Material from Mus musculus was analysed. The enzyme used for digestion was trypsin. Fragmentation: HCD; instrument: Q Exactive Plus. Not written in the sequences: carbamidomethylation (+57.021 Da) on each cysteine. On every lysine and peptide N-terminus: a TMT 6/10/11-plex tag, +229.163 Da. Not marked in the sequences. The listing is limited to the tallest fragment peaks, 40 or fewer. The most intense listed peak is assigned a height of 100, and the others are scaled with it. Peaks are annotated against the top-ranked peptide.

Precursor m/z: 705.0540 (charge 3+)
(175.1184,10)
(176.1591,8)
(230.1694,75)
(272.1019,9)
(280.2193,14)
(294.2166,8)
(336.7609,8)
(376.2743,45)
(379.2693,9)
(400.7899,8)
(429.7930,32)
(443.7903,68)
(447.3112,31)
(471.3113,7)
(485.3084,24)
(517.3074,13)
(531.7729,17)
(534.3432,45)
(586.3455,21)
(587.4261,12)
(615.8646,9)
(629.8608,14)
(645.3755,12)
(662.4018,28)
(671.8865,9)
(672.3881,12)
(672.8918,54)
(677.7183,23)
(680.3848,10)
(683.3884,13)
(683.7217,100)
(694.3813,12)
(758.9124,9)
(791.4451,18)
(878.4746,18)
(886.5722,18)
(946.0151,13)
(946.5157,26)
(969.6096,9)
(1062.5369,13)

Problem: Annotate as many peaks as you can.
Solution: cleaved tag = 230.1694; b1 2+ = 294.2166; y1 = 376.2743; b3 2+ = 379.2693; b4 2+ = 443.7903; y2 = 447.3112; b5 2+ = 517.3074; y7-H2O 2+ = 531.7729; y3 = 534.3432; b1 = 587.4261; y4-NH3 = 645.3755; y4 = 662.4018; parent-CH4SO 3+ = 683.7217; y5 = 791.4451; y6 = 878.4746; b4 = 886.5722; b5-CH4SO = 969.6096; y7-H2O = 1062.5369

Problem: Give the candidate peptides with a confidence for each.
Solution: KLGEM[Oxidation]W[Oxidation]SEQSAK, probability 90%

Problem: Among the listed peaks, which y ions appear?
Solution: y1, y2, y3, y4, y5 and y6.

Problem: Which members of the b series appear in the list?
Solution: b1, b3, b4 and b5.